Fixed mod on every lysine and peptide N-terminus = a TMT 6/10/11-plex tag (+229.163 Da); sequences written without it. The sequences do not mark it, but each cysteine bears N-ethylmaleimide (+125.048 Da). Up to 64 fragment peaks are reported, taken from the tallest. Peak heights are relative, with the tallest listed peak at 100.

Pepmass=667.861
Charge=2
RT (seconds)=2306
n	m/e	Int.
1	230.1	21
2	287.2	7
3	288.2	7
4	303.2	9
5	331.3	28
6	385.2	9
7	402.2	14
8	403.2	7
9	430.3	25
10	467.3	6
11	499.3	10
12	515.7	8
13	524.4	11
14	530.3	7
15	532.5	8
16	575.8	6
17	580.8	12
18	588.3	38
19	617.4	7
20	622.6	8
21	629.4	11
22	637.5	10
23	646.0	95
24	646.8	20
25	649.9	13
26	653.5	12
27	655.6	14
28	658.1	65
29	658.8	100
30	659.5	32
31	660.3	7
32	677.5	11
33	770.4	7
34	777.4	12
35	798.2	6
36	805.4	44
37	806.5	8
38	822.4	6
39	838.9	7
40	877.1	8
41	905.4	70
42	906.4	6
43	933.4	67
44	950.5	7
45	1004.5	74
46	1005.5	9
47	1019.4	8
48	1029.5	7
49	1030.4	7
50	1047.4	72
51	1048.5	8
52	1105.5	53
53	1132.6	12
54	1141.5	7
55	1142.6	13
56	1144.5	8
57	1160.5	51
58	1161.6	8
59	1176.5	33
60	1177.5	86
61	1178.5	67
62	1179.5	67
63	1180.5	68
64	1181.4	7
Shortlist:
1. TVCFQNLR (0.99)
Mods: only the fixed ones
Monoisotopic mass: 1333.7015 Da
Cleavages seen: 7 of 7
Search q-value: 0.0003
Protein: Cytoplasmic FMR1-interacting protein 1 (Cyfip1, Q7TMB8)
Species: Mus musculus
Annotated peaks:
658.8 → precursor-H2O++
1004.5 → y7
1047.4 → b6
905.4 → y6
933.4 → b5
1160.5 → b7
805.4 → b4
331.3 → b1
430.3 → b2
402.2 → y3
1142.6 → b7-H2O
1132.6 → a7
777.4 → a4
677.5 → y5
303.2 → a1
1005.5 → y7 13C
385.2 → y3-NH3
1048.5 → b6 13C
806.5 → b4 13C
1161.6 → b7 13C
288.2 → y2
1030.4 → b6-NH3
1029.5 → b6-H2O
530.3 → y4
906.4 → y6 13C

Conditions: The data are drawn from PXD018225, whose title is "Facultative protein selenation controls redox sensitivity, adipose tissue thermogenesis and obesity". The sample was obtained from Mus musculus. Peptides were generated by digestion with trypsin. Fragmentation by CID; spectra measured on LTQ Orbitrap Velos. Expect fragment mass errors of up to 0.5 m/z.